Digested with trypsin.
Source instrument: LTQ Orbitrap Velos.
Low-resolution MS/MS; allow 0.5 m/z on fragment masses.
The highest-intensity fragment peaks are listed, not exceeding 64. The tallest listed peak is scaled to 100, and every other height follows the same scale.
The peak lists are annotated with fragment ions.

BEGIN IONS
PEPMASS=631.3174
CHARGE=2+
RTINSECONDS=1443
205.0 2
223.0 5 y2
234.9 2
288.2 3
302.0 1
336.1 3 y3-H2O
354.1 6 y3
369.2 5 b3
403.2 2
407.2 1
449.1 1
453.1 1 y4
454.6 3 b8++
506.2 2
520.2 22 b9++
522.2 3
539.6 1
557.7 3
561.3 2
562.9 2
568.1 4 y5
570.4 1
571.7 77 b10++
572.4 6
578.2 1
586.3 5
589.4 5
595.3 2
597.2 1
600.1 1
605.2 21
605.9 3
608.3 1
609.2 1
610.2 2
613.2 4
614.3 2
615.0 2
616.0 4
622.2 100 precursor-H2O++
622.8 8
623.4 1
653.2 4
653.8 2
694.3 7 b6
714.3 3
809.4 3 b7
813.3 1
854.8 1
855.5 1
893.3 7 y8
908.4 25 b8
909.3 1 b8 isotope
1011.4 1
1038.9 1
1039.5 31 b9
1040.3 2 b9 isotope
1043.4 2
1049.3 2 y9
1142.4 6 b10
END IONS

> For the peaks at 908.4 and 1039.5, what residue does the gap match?
Delta = 131.1; match: methionine (M) (residue mass 131.0).

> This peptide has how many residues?
The peptide is 11 residues long.

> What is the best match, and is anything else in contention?
LVRPEVDVMCT
Posterior probability: 99%

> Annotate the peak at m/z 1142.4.
For m/z 1142.4, the assignment is b10: the first 10 residues (LVRPEVDVMC), charge 1+.